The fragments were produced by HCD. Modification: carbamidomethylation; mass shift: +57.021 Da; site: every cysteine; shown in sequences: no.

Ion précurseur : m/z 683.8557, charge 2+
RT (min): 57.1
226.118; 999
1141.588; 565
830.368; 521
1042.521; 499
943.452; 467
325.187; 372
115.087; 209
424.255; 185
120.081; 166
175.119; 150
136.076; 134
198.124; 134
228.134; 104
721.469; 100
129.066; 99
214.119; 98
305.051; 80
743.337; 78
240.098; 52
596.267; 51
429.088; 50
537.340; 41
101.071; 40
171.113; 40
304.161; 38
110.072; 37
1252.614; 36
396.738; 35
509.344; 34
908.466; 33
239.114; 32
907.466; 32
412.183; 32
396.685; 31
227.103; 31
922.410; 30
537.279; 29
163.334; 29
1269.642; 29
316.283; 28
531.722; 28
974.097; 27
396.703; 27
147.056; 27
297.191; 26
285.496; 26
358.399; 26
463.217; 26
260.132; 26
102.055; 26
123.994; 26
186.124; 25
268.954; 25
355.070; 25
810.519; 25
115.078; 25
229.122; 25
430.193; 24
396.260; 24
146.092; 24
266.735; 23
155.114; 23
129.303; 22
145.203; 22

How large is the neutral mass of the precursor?
With 1.00728 as the proton mass, (m/z − 1.00728) × 2 = 1365.697 Da.

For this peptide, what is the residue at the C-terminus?
That is arginine (R).

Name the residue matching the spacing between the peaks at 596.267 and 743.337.
The interval measures 147.070 and matches phenylalanine (F), residue mass 147.068.

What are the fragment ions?
y1 (175.119), y2 (304.161), y4 (596.267), y5 (743.337), y6 (830.368), y7 (943.452), y8 (1042.521), y9 (1141.588), y10 (1269.642), b2 (226.118), b3 (325.187), b4 (424.255), b5 (537.340), y10-NH3 (1252.614), a2 (198.124), a3 (297.191), a4 (396.260), a5 (509.344), int(QV) (228.134), imm. Q (101.071), imm. E (102.055), imm. F (120.081), imm. Y (136.076)

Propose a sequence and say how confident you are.
PQVVISFYEER (confidence 99%)

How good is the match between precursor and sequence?
From the calculated m/z, 683.8537, an error of +2.9 ppm follows.

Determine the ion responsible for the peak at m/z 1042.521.
m/z 1042.521, ion y8, the last 8 residues (VISFYEER), charge 1+.

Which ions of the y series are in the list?
y1, y2, y4, y5, y6, y7, y8, y9 and y10.

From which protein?
Chromobox protein homolog 1 (CBX1, P83916), residues 157 to 167.